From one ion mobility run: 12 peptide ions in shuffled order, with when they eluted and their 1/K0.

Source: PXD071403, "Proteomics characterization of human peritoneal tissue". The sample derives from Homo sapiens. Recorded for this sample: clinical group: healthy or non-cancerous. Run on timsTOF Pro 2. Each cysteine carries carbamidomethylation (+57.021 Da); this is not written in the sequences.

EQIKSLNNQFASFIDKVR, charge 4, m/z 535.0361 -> 1/K0 0.847, RT 62.3 min
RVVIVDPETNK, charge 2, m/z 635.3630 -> 1/K0 0.926, RT 15.1 min
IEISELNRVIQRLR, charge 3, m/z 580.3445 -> 1/K0 0.851, RT 62.6 min
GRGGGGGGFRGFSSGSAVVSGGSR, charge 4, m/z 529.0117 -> 1/K0 0.849, RT 21.3 min
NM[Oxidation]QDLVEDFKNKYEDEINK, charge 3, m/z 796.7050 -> 1/K0 0.954, RT 55.8 min
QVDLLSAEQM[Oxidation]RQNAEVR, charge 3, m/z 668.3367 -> 1/K0 0.923, RT 30.1 min
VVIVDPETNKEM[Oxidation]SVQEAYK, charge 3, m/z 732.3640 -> 1/K0 0.950, RT 30.8 min
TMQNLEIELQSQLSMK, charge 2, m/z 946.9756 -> 1/K0 1.128, RT 70.7 min
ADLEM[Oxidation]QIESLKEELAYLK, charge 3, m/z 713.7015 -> 1/K0 0.943, RT 82.0 min
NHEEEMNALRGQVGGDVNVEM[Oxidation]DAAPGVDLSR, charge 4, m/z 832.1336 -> 1/K0 0.891, RT 47.9 min
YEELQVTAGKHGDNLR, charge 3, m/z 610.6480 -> 1/K0 0.850, RT 17.8 min
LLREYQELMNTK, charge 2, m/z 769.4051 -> 1/K0 1.060, RT 41.2 min